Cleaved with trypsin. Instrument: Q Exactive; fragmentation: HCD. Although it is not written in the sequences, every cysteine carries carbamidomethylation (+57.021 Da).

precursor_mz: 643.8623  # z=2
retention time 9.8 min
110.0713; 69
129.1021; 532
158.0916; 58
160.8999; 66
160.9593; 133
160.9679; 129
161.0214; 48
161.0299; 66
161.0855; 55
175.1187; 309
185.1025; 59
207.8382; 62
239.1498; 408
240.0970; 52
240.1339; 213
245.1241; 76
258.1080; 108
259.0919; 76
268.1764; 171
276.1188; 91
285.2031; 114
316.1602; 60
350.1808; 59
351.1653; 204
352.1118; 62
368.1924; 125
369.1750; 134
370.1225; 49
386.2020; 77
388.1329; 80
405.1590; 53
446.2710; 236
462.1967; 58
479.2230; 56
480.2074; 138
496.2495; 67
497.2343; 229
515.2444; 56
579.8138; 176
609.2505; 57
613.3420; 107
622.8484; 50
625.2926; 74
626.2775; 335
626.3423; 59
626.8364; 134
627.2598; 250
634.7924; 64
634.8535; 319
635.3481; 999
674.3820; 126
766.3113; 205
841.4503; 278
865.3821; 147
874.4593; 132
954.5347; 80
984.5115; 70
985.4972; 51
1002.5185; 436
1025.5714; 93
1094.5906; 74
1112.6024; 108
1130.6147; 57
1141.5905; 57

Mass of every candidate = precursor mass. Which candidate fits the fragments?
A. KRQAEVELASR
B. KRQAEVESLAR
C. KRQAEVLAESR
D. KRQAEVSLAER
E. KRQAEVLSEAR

A, which is KRQAEVELASR. Counting the matched b and y ions gives 12 for A, 10 for B, 9 for C, 8 for D and 8 for E.

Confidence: 0.99
Assignments: {"y1-NH3": 158.0916, "y1": 175.1187, "y2-NH3": 245.1241, "b2-NH3": 268.1764, "b2": 285.2031, "y3-NH3": 316.1602, "y4": 446.2710, "y10^2": 579.8138, "b5": 613.3420, "prec-H2O^2": 634.8535, "prec-NH3^2": 635.3481, "y6": 674.3820, "b7": 841.4503, "y8": 874.4593, "b8": 954.5347, "y9-H2O": 984.5115, "y9-NH3": 985.4972, "y9": 1002.5185, "b9": 1025.5714, "b10-H2O": 1094.5906, "b10": 1112.6024, "y10-NH3": 1141.5905}